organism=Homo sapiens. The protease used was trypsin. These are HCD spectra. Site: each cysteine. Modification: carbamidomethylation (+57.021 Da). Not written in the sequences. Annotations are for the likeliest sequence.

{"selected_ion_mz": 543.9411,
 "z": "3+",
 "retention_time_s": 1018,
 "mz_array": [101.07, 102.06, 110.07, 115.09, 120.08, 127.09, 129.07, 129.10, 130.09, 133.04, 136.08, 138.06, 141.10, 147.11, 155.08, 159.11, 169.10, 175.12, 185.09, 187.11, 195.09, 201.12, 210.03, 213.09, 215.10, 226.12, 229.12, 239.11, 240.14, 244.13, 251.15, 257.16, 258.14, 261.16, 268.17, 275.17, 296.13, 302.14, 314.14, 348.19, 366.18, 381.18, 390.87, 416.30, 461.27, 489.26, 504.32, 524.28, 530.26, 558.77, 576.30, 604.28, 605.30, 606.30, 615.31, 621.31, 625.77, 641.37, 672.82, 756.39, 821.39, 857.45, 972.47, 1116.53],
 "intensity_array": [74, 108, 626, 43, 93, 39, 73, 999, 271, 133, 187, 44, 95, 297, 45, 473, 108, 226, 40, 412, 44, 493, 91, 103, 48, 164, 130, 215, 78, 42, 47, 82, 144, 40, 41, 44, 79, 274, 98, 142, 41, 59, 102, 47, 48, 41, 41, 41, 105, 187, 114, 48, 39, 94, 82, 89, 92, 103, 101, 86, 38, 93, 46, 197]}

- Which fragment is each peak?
    101.07 imm Q
  102.06 imm E
  110.07 imm H
  129.10 y1-H2O
  130.09 y1-NH3
  147.11 y1
  159.11 a2
  169.10 b2-H2O
  187.11 b2
  257.16 y2-H2O
  258.14 y2-NH3
  268.17 b3-H2O
  275.17 y2
  302.14 internal SVD
  504.32 y4
  530.26 y9(2+)
  558.77 y10(2+)
  606.30 y11-H2O(2+)
  615.31 y11(2+)
  641.37 y5
  672.82 y12(2+)
  857.45 y7
  972.47 y8
  1116.53 y10

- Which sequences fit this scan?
  1. VSVDLGSDSEHTKQK (prob. 99%)

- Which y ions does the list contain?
  y1, y2, y4, y5, y7, y8, y9, y10, y11 and y12.

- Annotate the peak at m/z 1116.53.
  m/z 1116.53 represents y10, namely the last 10 residues (GSDSEHTKQK), charge 1+.

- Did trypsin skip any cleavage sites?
  1; cleavage was missed after K13.